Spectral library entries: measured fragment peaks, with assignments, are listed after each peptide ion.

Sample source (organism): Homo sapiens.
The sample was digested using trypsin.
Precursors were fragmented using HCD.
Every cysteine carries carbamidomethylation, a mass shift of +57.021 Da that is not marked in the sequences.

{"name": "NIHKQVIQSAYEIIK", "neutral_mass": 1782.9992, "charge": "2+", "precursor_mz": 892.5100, "mz": [1450.807, 1421.830, 1419.816, 1291.728, 1275.708, 1163.669, 1119.862, 1064.604, 884.499, 884.003, 823.463, 793.414, 778.946, 778.430, 777.418, 762.914, 761.421, 725.896, 720.417, 709.650, 707.392, 706.371, 679.362, 641.859, 621.347, 566.281, 560.321, 493.288, 365.193, 347.184, 266.161, 260.196, 227.176, 200.139, 199.181, 197.129, 169.134, 147.113, 129.103, 110.072], "rel": [0.55, 0.22, 0.49, 0.83, 0.19, 0.61, 0.19, 0.52, 0.25, 0.17, 0.17, 0.19, 1.00, 0.71, 0.20, 0.44, 0.28, 0.19, 0.19, 0.20, 0.21, 0.95, 0.54, 0.24, 0.44, 0.28, 0.27, 0.24, 0.78, 0.57, 0.77, 0.48, 0.19, 0.19, 0.50, 0.17, 0.22, 0.48, 0.56, 0.68], "annotation": ["", "", "y12", "y11", "", "y10", "", "y9", "p-NH3^2 13C", "p-NH3^2", "y7", "", "y13^2", "", "", "b13^2", "", "", "b6", "", "", "b12^2", "", "", "b5", "", "b10^2", "b4", "b3", "b3-H2O", "internal-HK", "y2", "internal-II", "a2", "internal-II-CO", "", "", "y1", "y1-H2O", "immonium H"]}
Confidence: very strong, 99%

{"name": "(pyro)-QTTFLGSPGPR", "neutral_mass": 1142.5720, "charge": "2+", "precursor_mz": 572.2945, "mz": [1024.406, 830.455, 792.318, 774.307, 683.386, 665.376, 631.310, 574.289, 570.301, 552.291, 546.296, 513.280, 461.205, 443.194, 433.210, 426.247, 425.183, 415.199, 409.220, 397.188, 389.183, 329.194, 314.136, 296.125, 278.114, 272.173, 268.130, 261.161, 255.146, 249.124, 233.165, 221.129, 203.118, 201.088, 173.093, 155.082, 120.081], "rel": [0.01, 0.02, 0.02, 0.01, 0.29, 0.03, 0.02, 0.06, 1.00, 0.09, 0.01, 0.12, 0.31, 0.18, 0.19, 0.28, 0.02, 0.09, 0.03, 0.05, 0.01, 0.01, 0.06, 0.05, 0.02, 0.01, 0.03, 0.01, 0.01, 0.01, 0.02, 0.05, 0.01, 0.01, 0.02, 0.01, 0.29], "annotation": ["", "y8", "", "", "y7", "y7-H2O", "b6", "b5", "y6", "y6-H2O", "a5", "y5", "b4", "b4-H2O", "a4", "y4", "", "", "y4-NH3", "", "", "y3", "b3", "b3-H2O", "", "y2", "", "internal-FL", "y2-NH3", "internal-TF", "internal-FL-CO", "internal-TF-CO", "", "", "", "internal-PG", "immonium F"]}
Confidence: very strong, 99%

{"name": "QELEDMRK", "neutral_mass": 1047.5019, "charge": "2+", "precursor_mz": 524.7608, "mz": [920.432, 791.412, 678.325, 663.317, 660.314, 597.251, 549.281, 516.249, 515.755, 507.245, 506.751, 498.270, 495.836, 483.223, 482.223, 464.937, 451.708, 434.256, 396.209, 354.165, 353.183, 330.662, 308.973, 306.159, 303.214, 302.062, 300.997, 284.011, 258.110, 243.134, 241.082, 240.098, 239.090, 230.114, 212.103, 195.077, 147.113, 136.076, 129.102, 120.081], "rel": [0.03, 0.28, 0.28, 0.04, 0.10, 0.23, 0.29, 1.00, 0.72, 0.11, 0.04, 0.09, 0.15, 0.05, 0.04, 0.04, 0.22, 0.53, 0.11, 0.04, 0.04, 0.04, 0.47, 0.24, 0.04, 0.04, 0.04, 0.04, 0.12, 0.04, 0.10, 0.18, 0.31, 0.09, 0.05, 0.04, 0.05, 0.04, 0.14, 0.05], "annotation": ["", "y6", "y5", "", "y5-H2O", "b5-H2O", "y4", "p-NH3^2", "p-H2O^2", "", "", "", "", "", "b4-H2O", "", "b7^2", "y3", "y6^2", "b3-NH3", "b3-H2O", "y5-H2O^2", "", "", "y2", "", "", "", "b2", "internal-EL", "b2-NH3", "b2-H2O", "", "a2", "", "", "y1", "", "y1-H2O", ""]}
Confidence: very strong, 99%